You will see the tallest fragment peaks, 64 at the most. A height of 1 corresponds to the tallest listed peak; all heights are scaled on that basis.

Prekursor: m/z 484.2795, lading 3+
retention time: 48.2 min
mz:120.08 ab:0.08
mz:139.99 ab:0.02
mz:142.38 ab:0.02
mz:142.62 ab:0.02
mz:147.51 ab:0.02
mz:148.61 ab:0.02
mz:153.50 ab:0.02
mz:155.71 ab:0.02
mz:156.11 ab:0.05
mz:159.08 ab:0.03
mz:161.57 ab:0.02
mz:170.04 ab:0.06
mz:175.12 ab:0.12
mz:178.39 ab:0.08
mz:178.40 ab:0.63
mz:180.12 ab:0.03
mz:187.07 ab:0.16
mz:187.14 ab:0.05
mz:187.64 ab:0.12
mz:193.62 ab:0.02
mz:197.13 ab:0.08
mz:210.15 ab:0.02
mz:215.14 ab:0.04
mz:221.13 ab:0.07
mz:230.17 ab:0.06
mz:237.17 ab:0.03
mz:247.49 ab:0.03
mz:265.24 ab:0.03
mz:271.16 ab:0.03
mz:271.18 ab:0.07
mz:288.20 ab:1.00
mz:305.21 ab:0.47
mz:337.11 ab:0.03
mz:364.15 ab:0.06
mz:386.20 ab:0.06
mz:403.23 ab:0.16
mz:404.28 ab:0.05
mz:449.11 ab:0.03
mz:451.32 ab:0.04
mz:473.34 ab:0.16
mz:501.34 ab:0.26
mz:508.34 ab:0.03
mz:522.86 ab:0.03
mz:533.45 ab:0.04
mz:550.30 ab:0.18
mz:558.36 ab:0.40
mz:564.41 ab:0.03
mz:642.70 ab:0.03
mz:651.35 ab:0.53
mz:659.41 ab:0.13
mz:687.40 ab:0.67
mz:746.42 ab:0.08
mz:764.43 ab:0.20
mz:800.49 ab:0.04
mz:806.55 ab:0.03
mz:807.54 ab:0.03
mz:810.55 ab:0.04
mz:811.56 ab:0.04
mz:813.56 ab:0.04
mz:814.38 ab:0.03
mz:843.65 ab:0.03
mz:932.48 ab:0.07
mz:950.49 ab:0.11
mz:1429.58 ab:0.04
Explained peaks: y1 at 175.12, y2 at 288.20, y3 at 403.23, y4 at 550.30, y5 at 651.35, y6 at 764.43, y8 at 950.49, b2 at 501.34, b3 at 558.36, b4 at 687.40, b5 at 800.49, y2-NH3 at 271.18, y3-NH3 at 386.20, y6-H2O at 746.42, y8-H2O at 932.48, a2 at 473.34, a4 at 659.41, GE-CO internal at 159.08, GE internal at 187.07, LT-CO internal at 187.14, LT-H2O internal at 197.13, LT internal at 215.14, TFD internal at 364.15, imm. F at 120.08, whole tag at 305.21
Plausible peptides:
  (tmtpro)-PVGELTFDLR (prob. 99%)
Modified residues: a TMTpro tag on the N-terminus
Formula: C60[13C]7H108N14[15N]2O19
Precursor error: +1.0 ppm
Intensity explained: 72%
Observed mass: 1449.817 Da
Order taken from the database: P1-V2

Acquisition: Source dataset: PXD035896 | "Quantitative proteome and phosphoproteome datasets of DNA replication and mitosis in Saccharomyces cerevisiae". Organism of origin: Saccharomyces cerevisiae. The sample: strain: W303; material: cells; genotype: wild type; medium: YEPD (yeast extract, peptone, glucose); method: TMT isobaric labelling. Digestion of the proteins employed trypsin. Spectra were acquired by HCD fragmentation.